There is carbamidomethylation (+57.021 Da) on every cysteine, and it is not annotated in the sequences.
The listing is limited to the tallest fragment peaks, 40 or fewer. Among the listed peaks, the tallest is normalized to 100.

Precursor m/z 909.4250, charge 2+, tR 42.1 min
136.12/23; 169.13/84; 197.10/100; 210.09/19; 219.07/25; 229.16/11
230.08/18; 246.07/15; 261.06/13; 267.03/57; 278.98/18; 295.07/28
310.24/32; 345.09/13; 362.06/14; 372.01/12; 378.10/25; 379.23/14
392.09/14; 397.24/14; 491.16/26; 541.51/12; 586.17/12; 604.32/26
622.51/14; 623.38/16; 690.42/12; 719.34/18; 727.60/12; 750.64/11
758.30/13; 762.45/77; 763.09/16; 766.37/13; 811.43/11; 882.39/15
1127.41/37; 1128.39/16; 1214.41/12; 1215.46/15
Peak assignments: 762.45 (y14++); 267.03 (a2); 1127.41 (y10); 295.07 (b2); 604.32 (y5 or b5); 491.16 (b4); 719.34 (y6); 1128.39 (y10 isotope); 882.39 (y7); 392.09 (b3); 261.06 (y2); 586.17 (y5-H2O or b5-H2O); 1214.41 (y11)
What it could be:
1. YMPVISGSTYDNTQNK [99%]
Modifications: none
Theoretical neutral mass: 1816.8302 Da
Intensity explained: 37%
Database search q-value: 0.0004
Neutral mass: 1816.835 Da
Order not shown by the fragments: Y1-M2, G7-T9, D11-Q14, N15-K16

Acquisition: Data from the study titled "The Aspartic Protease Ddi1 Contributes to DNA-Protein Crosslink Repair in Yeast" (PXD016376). This sample is of Saccharomyces cerevisiae origin. Sample conditions: material: chromatin fraction. Protease used: trypsin. How were the spectra acquired? On Orbitrap Fusion, using HCD. Fragment m/z values are accurate only to about 0.5.